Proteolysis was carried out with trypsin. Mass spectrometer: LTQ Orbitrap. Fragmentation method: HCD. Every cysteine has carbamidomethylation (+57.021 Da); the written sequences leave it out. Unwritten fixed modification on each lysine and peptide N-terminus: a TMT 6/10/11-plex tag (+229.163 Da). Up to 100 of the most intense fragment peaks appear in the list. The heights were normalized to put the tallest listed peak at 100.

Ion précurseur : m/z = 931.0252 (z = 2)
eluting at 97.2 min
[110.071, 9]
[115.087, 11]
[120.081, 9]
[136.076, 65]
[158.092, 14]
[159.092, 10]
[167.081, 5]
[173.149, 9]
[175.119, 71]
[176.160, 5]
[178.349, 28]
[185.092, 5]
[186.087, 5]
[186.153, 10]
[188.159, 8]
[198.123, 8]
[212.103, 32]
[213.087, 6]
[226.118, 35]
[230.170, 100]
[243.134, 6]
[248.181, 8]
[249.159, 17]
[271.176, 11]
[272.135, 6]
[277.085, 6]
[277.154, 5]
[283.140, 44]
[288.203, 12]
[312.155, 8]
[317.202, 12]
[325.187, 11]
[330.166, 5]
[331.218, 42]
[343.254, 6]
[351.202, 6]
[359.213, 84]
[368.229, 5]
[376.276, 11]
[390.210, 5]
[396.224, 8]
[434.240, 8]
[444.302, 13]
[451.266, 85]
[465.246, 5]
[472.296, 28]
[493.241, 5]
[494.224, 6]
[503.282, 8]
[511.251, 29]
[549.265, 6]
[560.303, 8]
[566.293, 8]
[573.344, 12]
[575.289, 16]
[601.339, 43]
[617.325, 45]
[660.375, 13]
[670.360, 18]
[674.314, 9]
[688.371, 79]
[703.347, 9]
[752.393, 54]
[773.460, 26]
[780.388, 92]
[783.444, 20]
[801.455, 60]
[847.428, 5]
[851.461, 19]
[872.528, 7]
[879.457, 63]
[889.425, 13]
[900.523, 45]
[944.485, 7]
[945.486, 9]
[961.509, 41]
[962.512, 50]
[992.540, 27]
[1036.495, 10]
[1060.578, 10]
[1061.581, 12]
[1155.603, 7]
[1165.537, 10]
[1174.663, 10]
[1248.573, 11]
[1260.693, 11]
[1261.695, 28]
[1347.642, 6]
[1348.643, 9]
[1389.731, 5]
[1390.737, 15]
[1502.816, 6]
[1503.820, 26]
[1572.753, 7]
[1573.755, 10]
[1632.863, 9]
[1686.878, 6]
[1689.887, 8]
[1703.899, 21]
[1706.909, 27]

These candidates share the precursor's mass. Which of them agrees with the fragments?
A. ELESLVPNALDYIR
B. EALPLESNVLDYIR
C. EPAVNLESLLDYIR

Final answer: A, ELESLVPNALDYIR. The number of matched b and y ions is 15 for A, 6 for B and 6 for C.

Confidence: 90%
Ion assignments: 136.08 is immonium Y, 158.09 is y1-NH3, 175.12 is y1, 186.09 is int(NA), 212.10 is int(PN), 230.17 is tag ion, 243.13 is int(LE), 249.16 is int(YI-CO), 271.18 is y2-NH3, 277.15 is int(YI), 283.14 is int(PNA), 288.20 is y2, 312.16 is int(LES-H2O), 330.17 is int(LES), 331.22 is a1, 359.21 is b1, 396.22 is int(PNAL), 434.24 is y3-NH3, 444.30 is a2, 451.27 is y3, 472.30 is b2, 511.25 is int(PNALD), 549.27 is y4-NH3, 566.29 is y4, 573.34 is a3, 601.34 is b3, 660.38 is a4, 670.36 is b4-H2O, 674.31 is int(PNALDY), 688.37 is b4, 773.46 is a5, 783.44 is b5-H2O, 801.46 is b5, 847.43 is y7-NH3, 872.53 is a6, 900.52 is b6, 944.49 is y8-NH3, 961.51 is y8, 1060.58 is y9, 1061.58 is y9 iso1, 1260.69 is y11, 1389.73 is y12, 1502.82 is y13